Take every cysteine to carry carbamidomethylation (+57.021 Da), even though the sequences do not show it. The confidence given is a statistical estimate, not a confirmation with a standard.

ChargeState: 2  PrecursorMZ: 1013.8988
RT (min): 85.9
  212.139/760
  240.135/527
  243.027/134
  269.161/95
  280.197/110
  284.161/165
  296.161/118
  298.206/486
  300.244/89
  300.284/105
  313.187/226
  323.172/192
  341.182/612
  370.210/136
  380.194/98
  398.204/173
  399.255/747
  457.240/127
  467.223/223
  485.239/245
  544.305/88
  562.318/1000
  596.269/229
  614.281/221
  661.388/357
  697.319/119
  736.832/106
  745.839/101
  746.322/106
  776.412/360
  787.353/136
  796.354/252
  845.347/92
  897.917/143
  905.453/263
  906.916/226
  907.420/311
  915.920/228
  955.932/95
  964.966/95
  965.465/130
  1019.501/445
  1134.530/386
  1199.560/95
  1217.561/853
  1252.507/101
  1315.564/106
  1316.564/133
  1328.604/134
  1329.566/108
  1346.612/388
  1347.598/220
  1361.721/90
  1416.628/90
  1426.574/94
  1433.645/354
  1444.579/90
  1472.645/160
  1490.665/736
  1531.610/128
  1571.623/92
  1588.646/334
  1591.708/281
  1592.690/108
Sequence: GS(+79.97)LTGSET(+79.97)DNEDVYTFK(+4.03)
Confidence: firm, 99%
Mass error: +1.7 ppm
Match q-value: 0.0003
Species: Homo sapiens
Precursor neutral mass: 2025.783 Da
Order not shown by the fragments: G1-L3, E7-T8, F16-K17
Annotation: 562.318 is y4; 1217.561 is y10-98; 399.255 is y3; 1490.665 is y13-98; 341.182 is b4-98; 240.135 is b3-98; 298.206 is y2; 1019.501 is y8; 1346.612 is y11-98; 1134.530 is y9; 776.412 is y6; 661.388 is y5; 1433.645 is y12-98; 1588.646 is y13; 1591.708 is y14-98; 905.453 is y7; 796.354 is y14-98^2+; 485.239 is b6-98; 614.281 is b7-98; 398.204 is b5-98; 1531.610 is y12; 280.197 is y2-18; 745.839 is y13-98^2+; 1426.574 is y11-18; 845.347 is y14^2+; 1571.623 is y13-17; 1444.579 is y11; 544.305 is y4-18

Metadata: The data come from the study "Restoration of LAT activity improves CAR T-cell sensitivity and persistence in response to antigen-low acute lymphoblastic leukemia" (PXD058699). Derived from Homo sapiens. Sample details: strain: Jurkat (CD22BBz CAR clone) co-incubated with NALM6; material: cells; time: 15 min co-incubation; extract: phosphopeptides (TiO2 and Fe-NTA enrichment); fraction: high pH fraction 5. Digest: trypsin. The spectra come from Q Exactive HF-X, and fragmentation was by HCD.